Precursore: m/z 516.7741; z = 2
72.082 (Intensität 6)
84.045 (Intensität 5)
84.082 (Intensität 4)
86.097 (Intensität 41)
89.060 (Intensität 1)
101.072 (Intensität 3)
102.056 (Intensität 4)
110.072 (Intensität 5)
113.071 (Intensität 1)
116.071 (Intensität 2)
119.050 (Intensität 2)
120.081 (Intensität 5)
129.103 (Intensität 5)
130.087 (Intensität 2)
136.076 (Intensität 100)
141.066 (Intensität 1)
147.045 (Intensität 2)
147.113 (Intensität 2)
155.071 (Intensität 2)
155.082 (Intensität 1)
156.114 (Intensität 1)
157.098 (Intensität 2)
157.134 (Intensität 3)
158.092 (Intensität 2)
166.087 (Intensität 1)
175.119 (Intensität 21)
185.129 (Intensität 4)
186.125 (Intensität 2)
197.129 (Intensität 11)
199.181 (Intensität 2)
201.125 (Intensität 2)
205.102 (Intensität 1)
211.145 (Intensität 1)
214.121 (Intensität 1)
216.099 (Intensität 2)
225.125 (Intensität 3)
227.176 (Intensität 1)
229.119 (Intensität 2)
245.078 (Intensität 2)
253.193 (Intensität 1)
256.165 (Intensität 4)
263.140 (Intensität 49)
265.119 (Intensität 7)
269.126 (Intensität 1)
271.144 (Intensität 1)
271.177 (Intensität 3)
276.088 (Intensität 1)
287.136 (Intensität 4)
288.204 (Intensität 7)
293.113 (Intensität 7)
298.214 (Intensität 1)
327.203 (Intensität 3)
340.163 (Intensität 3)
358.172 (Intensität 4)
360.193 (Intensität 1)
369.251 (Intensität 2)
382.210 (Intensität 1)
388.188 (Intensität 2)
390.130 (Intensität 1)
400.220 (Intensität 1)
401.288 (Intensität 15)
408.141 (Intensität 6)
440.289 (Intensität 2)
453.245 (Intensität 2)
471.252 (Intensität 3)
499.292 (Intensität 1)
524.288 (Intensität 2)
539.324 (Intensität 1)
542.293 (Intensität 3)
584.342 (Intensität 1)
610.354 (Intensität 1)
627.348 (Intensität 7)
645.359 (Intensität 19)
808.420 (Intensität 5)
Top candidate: [-17.0265]-QLYEDLIR - near certain
Formula: C47H73N11O15
Bonds covered: 5 of 7
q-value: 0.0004
Protein's organism: Nitrospira moscoviensis
Observed mass: 1031.534 Da
Fragment ions: 84.045 a1, 86.097 imm(L/I), 101.072 imm(Q), 102.056 imm(E), 136.076 imm(Y), 158.092 y1-NH3, 175.119 y1, 197.129 a2, 199.181 internal LI-CO, 201.125 internal DL-CO, 225.125 b2, 227.176 internal LI, 229.119 internal DL, 245.078 internal ED, 265.119 internal YE-CO, 271.177 y2-NH3, 288.204 y2, 293.113 internal YE, 360.193 a3, 388.188 b3, 390.130 internal YED-H2O, 401.288 y3, 408.141 internal YED, 499.292 y4-NH3, 627.348 y5-H2O, 645.359 y5, 808.420 y6

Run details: Organism: Nitrospira moscoviensis. Recorded for this sample: strain: M-1; genome: NZ_CP011801.1; material: cells; medium: NOB mineral salts medium with nitrite; setting: membrane bioreactor, steady state; extract: membrane protein fraction (DDM solubilised). Digestion of the proteins employed trypsin. Instrument of acquisition: Q Exactive.